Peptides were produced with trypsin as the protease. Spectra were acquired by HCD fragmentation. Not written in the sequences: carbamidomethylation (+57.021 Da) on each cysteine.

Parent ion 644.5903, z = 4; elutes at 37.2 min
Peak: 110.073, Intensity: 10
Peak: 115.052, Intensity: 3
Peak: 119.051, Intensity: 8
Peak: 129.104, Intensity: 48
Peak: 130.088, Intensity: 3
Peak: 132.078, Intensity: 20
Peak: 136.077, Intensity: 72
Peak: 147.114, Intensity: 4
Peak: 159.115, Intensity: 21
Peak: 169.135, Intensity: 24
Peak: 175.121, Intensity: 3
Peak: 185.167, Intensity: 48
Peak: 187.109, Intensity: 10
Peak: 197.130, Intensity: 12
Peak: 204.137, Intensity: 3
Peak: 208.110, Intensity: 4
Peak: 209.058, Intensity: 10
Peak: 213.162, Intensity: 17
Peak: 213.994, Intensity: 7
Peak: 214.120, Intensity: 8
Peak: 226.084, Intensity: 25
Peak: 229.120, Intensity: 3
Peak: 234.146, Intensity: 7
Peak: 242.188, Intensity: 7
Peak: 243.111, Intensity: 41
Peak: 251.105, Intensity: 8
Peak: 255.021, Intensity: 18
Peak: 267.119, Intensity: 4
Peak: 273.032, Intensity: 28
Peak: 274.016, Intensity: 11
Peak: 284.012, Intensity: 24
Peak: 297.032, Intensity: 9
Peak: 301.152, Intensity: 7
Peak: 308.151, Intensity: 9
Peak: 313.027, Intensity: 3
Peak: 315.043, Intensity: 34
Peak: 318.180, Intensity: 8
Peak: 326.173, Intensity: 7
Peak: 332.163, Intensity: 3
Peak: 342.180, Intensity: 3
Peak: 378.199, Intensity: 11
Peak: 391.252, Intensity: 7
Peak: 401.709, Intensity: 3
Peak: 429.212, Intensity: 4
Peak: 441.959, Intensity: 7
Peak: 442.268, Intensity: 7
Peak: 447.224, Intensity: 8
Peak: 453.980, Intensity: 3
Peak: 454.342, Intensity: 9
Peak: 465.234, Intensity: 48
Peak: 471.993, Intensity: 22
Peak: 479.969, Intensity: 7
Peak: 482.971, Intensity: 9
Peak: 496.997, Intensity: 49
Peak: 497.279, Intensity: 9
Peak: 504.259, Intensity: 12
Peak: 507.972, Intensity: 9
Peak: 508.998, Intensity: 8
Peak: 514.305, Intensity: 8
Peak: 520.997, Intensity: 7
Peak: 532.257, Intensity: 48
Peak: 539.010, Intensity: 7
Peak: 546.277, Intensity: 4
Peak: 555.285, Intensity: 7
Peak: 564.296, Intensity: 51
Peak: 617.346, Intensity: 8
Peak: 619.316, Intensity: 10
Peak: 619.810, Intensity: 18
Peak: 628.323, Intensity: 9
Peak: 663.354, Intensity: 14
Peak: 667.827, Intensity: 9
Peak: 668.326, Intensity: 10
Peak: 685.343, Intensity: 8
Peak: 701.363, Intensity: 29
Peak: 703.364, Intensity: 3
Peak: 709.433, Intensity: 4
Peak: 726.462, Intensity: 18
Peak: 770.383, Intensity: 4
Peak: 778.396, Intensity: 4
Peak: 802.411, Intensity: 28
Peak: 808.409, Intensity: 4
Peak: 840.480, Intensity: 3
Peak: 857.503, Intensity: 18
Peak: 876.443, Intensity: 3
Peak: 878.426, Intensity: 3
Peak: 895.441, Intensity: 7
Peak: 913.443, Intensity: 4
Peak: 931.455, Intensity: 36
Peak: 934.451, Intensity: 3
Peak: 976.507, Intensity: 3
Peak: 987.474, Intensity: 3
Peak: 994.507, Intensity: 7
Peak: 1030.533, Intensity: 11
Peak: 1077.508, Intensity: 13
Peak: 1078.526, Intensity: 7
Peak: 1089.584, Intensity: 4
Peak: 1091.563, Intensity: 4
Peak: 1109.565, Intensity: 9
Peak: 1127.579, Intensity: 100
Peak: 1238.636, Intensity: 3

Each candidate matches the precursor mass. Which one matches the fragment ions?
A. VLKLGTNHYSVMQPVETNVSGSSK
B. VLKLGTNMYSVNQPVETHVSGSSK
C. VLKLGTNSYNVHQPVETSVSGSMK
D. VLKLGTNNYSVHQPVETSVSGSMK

(B)
Matched b and y ions: 10 for A, 18 for B, 5 for C and 6 for D.

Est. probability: 99%
Marked peaks: 1127.579 = y11; 136.077 = immonium Y; 129.104 = y1-H2O; 465.234 = y5; 185.167 = a2; 243.111 = internal NQ; 931.455 = y9; 701.363 = y7; 802.411 = y8; 169.135 = internal PV-CO; 159.115 = internal SV-CO; 726.462 = b7; 619.810 = y12-NH3²⁺; 857.503 = b8; 213.162 = b2; 663.354 = internal PVETHV; 197.130 = internal PV; 378.199 = y4; 1030.533 = y10; 187.109 = internal SV; 619.316 = y12-H2O²⁺; 110.073 = immonium H; 628.323 = y12²⁺; 1109.565 = y11-H2O; 454.342 = b4; 214.120 = internal VN; 447.224 = y5-H2O; 685.343 = y13²⁺; 251.105 = internal YS; 301.152 = internal SVN; 242.188 = internal LK; 326.173 = internal PVE; 555.285 = y11-H2O²⁺; 234.146 = y2; 709.433 = b7-NH3; 1089.584 = b10-H2O; 913.443 = y9-H2O; 429.212 = internal SVNQ; 778.396 = y15²⁺; 147.114 = y1; 130.088 = y1-NH3; 342.180 = y7-H2O²⁺; 229.120 = internal VE; 401.709 = y8²⁺; 1238.636 = y23²⁺